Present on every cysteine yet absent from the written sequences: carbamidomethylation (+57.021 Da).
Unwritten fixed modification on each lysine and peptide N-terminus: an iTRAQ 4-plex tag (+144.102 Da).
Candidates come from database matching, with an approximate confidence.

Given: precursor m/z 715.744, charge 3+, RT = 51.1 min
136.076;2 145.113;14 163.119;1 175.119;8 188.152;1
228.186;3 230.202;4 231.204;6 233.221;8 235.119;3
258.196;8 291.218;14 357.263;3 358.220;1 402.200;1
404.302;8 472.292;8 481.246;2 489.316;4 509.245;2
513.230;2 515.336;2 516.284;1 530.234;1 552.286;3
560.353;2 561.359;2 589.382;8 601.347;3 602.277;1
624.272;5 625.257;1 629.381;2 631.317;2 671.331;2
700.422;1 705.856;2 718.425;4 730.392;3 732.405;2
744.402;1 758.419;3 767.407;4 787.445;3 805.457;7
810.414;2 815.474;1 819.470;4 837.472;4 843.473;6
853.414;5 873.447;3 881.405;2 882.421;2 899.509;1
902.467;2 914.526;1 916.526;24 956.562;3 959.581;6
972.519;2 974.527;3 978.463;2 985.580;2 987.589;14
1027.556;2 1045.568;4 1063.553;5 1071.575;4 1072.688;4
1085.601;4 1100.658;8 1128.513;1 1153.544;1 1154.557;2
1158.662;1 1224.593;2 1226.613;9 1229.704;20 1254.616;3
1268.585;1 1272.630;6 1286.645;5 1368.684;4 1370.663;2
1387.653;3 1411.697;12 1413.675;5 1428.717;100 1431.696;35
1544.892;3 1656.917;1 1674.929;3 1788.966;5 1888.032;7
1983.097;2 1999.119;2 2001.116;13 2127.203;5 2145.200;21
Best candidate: LVDENKLEPTEGQIK
How sure: 0.99
Calculated monoisotopic mass: 2144.2054 Da
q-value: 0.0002
Neutral mass: 2144.210 Da
Residues the ladder does not order: N5-K6, G12-Q13
Assigned peaks: 230.202: a1 | 258.196: b1 | 291.218: y1 | 357.263: b2 | 404.302: y2 | 472.292: b3 | 513.230: internal-PTEGQ | 515.336: y3-NH3 | 589.382: y4 | 629.381: internal-ENKL | 631.317: internal-DENK | 700.422: y5-H2O | 718.425: y5 | 819.470: y6 | 837.472: y12²⁺ | 899.509: y7-NH3 | 916.526: y7 | 959.581: a6 | 987.589: b6 | 1027.556: y8-H2O | 1045.568: y8 | 1100.658: b7 | 1158.662: y9 | 1229.704: b8 | 1544.892: y11 | 1656.917: y12-NH3 | 1788.966: y13 | 1888.032: y14

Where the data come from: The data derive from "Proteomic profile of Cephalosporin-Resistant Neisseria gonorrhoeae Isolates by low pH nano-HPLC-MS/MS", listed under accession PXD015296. The sample analysed here came from Neisseria gonorrhoeae. Recorded for this sample: material: cells; medium: GC agar; time: 20 h growth; extract: whole-cell lysate, tryptic peptides; itraq channels: reference strain ATCC 49226 (114) and three cephalosporin-resistant clinical isolates (115, 116, 117). Proteins were subjected to digestion with trypsin. Instrument: Q Exactive.